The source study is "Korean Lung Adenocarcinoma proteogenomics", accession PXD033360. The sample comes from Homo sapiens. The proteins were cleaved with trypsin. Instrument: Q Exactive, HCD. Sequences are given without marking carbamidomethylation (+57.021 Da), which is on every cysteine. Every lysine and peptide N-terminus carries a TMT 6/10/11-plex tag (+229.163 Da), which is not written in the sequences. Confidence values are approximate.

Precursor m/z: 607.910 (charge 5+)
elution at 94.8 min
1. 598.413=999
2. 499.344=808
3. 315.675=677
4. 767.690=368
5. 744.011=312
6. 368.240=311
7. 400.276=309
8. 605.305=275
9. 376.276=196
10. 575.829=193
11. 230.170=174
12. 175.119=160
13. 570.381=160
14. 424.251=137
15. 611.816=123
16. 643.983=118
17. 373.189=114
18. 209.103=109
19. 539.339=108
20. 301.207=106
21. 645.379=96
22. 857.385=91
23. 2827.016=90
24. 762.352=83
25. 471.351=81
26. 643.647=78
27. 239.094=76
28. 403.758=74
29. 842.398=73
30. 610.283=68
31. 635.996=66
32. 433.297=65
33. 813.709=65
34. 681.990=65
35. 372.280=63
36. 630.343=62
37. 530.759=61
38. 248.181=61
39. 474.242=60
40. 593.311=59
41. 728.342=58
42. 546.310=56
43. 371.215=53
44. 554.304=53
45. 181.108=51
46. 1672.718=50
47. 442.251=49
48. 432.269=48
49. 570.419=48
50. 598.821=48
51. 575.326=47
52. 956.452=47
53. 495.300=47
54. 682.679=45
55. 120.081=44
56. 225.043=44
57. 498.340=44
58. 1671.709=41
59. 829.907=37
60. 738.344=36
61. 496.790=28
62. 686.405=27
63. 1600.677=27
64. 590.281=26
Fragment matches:
175.119  y1
630.343  y6
315.675  y6++
373.189  y7++
530.759  y10++
605.305  y18+++
643.647  y19+++
681.990  y20+++
744.011  y22+++
767.690  y23+++
301.207  b1
400.276  b2
499.344  b3
598.413  b4
368.240  b5++
403.758  b6++
432.269  b7++
496.790  b8++
554.304  b9++
611.816  b10++
371.215  y3-NH3
442.251  y4-NH3
728.342  y7-NH3
857.385  y8-NH3
956.452  y9-NH3
842.398  y17-NH3++
372.280  a2
471.351  a3
570.419  a4
181.108  HA-CO internal
209.103  HA internal
230.170  whole tag
643.983  y19+++ iso1
Match: AVVVHAGEDDLGRGGNQASVEN[Deamidated]GNAGRR (confidence 0.99)
Modifications: deamidation on N22
Elemental formula: C120[13C]4H204N43[15N]O45
Monoisotopic mass: 3034.5132 Da
Intensity explained: 73%
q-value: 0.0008
Protein's organism: Homo sapiens
Neutral mass: 3034.514 Da
Residues the ladder does not order: L11-A18, S19-E21, G23-R27